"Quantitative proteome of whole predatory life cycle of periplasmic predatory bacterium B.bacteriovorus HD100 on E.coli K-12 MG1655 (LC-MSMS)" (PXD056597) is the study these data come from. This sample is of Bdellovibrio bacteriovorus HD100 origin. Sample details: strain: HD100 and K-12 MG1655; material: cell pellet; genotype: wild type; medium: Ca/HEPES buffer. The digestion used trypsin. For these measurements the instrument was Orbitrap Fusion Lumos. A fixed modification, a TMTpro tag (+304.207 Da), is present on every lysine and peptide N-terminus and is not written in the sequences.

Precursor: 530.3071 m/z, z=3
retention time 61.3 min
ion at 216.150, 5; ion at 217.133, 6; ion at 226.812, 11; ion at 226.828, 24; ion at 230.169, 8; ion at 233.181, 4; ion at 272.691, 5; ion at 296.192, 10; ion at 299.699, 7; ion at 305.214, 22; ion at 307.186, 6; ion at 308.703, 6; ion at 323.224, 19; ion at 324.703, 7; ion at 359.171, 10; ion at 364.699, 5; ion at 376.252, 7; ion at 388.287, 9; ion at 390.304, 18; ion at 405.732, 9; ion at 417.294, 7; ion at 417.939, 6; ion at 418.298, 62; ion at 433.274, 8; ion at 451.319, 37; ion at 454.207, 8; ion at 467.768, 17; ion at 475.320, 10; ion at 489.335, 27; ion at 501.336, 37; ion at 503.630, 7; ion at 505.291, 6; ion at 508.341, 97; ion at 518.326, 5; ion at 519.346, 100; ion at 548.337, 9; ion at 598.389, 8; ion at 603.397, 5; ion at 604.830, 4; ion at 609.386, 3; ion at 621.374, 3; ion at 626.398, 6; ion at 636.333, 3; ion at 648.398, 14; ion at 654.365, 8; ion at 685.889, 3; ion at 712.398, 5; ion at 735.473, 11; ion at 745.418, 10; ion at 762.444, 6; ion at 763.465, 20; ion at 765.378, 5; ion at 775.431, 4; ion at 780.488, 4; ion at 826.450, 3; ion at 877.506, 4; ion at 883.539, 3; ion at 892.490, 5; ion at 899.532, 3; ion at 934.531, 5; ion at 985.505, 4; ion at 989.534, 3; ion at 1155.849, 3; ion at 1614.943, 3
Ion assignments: 451.319 is y1 +K | 508.341 is y2 +G | 712.398 is y4 +GM(ox) | 418.298 is b1 +I | 519.346 is b2 +T | 763.465 is b4 +PF | 877.506 is b5 +N | 934.531 is b6 +G | 648.398 is y4-CH4SO | 762.444 is y5-CH4SO | 501.336 is b2-H2O | 598.389 is b3-H2O | 390.304 is a1 | 735.473 is a4 | 359.171 is int. PFN | 305.214 is intact tag
Top hit: ITPFNGM(ox)GK (0.99)
PTMs: oxidation on M7 | Molecular formula: C59[13C]14H119N13[15N]4O19S | Mass error: +3.4 ppm | Matched intensity: 57% | Bonds covered: 7 of 8 | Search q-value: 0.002 | From protein: Dihydrolipoyl dehydrogenase (lpdA, Q6MJP0) | Location: 110-118 | Residues the ladder does not order: P3-F4